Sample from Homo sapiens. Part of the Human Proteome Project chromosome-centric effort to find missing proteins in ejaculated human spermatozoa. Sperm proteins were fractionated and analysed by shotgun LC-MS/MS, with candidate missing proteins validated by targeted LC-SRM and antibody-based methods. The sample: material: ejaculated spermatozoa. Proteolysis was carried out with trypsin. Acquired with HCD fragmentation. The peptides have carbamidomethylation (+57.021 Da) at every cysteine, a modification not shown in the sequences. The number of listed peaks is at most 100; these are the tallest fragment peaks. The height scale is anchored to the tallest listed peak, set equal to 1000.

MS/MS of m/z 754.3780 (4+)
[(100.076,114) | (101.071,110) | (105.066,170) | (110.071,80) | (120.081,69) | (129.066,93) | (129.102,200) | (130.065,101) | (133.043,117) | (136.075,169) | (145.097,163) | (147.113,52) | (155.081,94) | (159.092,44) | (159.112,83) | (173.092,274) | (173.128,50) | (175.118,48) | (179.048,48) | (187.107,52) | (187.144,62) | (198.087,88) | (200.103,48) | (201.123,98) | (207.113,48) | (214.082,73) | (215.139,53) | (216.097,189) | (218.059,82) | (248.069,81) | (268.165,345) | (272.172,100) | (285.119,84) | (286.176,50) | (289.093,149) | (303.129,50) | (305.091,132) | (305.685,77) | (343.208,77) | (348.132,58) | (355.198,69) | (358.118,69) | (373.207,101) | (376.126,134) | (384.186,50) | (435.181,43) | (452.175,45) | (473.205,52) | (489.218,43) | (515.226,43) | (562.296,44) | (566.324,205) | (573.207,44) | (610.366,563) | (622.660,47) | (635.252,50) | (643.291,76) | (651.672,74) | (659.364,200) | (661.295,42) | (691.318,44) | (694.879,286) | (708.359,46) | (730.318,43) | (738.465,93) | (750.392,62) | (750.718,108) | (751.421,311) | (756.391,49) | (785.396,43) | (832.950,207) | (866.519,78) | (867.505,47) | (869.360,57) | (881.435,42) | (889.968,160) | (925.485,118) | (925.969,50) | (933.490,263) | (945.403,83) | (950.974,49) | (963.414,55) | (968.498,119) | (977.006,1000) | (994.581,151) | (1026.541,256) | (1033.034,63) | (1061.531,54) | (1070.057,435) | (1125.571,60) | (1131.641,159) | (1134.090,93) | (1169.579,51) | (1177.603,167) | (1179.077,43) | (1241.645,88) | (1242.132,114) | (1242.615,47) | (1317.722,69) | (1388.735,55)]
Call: ATLSCGASQSVSSSYLAWYQQ(+0.98)KPGLAPR, probability 0.50 or ATLSCGASQSVSSSYLAWYQ(+0.98)QKPGLAPR, probability 0.40
Protein match: Immunoglobulin kappa variable 3D-20 (IGKV3D-20, A0A0C4DH25) | Residues: 39-66
Assigned peaks for the first candidate:
imm. Q	101.071
int. GA	129.066
imm. C(cam)	133.043
imm. Y	136.075
a2	145.097
b2-18	155.081
imm. W	159.092
int. SV-28	159.112
b2	173.092
int. LS-28	173.128
y1	175.118
int. SV	187.107
int. TL-28	187.144
int. SQ-18	198.087
int. LS	201.123
int. TL	215.139
int. SQ	216.097
int. CG	218.059
int. SC	248.069
b3-18	268.165
y2	272.172
int. SQS-18	285.119
b3	286.176
int. SQS	303.129
int. SCG	305.091
y6^2	305.685
y3	343.208
b4-18	355.198
b4	373.207
b5-18	515.226
y6	610.366
y16^3	622.660
b7-18	643.291
y17^3	651.672
b7	661.295
b8-18	730.318
y7	738.465
y20^3	756.391
y21^3	785.396
y8	867.505
y24^3	881.435
y15^2	889.968
y16^2	933.490
b10-18	945.403
b10	963.414
y17-17^2	968.498
y17^2	977.006
y18^2	1026.541
y19-17^2	1061.531
y19^2	1070.057
y20-17^2	1125.571
y20^2	1134.090
y21^2	1177.603
y23^2	1241.645